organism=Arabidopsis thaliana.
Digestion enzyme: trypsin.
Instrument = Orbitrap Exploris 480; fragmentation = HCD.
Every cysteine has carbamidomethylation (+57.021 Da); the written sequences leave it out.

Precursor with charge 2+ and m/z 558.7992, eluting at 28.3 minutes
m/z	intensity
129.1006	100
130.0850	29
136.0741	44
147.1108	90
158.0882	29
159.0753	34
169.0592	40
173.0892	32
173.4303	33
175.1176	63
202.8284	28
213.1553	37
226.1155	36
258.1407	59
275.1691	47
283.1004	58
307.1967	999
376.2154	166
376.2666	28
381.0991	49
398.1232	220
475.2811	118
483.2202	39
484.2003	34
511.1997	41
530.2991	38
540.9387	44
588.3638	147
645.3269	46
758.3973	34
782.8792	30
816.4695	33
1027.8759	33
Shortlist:
- EGNDLIVTQK	secure
Elemental formula: C47H81N13O18
Mass error: +1.4 ppm
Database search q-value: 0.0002
Precursor neutral mass: 1115.584 Da
Assigned peaks: [(129.1006, "y1-H2O"), (130.0850, "y1-NH3"), (147.1108, "y1"), (159.0753, "a2"), (169.0592, "b2-H2O"), (258.1407, "y2-NH3"), (275.1691, "y2"), (283.1004, "b3-H2O"), (376.2154, "y3"), (398.1232, "b4-H2O"), (475.2811, "y4"), (588.3638, "y5"), (816.4695, "y7")]